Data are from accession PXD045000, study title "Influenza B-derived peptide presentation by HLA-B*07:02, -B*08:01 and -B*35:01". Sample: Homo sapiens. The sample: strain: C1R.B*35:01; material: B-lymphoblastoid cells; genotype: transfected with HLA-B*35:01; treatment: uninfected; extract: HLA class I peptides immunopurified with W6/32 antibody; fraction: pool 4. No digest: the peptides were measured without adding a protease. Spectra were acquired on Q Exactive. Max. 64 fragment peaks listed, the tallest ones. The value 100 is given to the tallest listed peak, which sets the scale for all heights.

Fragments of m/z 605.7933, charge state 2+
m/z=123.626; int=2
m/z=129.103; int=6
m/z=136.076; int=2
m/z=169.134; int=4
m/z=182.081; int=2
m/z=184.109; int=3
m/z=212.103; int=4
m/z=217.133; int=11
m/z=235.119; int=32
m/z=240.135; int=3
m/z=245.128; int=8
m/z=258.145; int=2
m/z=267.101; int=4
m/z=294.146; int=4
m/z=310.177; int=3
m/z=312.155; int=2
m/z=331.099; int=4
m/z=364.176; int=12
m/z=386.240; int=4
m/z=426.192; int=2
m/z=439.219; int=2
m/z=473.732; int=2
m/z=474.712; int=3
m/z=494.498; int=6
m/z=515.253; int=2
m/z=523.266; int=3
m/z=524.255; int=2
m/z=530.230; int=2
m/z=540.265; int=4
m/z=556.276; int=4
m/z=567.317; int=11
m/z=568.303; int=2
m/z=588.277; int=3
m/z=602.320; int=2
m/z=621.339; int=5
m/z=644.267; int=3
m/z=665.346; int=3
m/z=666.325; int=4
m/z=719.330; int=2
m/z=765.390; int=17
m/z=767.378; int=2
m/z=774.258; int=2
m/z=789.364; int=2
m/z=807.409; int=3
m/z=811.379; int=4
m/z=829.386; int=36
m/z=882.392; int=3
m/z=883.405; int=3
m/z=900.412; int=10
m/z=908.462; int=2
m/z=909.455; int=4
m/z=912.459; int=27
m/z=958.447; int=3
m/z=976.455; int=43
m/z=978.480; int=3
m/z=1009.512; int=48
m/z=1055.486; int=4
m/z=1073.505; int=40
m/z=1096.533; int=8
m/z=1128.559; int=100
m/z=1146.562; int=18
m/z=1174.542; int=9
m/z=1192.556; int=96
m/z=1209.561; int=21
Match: HPFYTRAATM(+15.99)
Certainty: 99%
PTMs: oxidation on M10
Chemical formula: C54H79N15O15S
Error: +9.9 ppm
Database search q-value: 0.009
Observed mass: 1209.572 Da
Fragment ions:
136.076,immonium Y
235.119,b2
267.101,y2
364.176,b3-H2O
523.266,b9^2
666.325,y6
765.390,y7-CH4SO
811.379,y7-H2O
829.386,y7
912.459,y8-CH4SO
958.447,y8-H2O
976.455,y8
1009.512,y9-CH4SO
1073.505,y9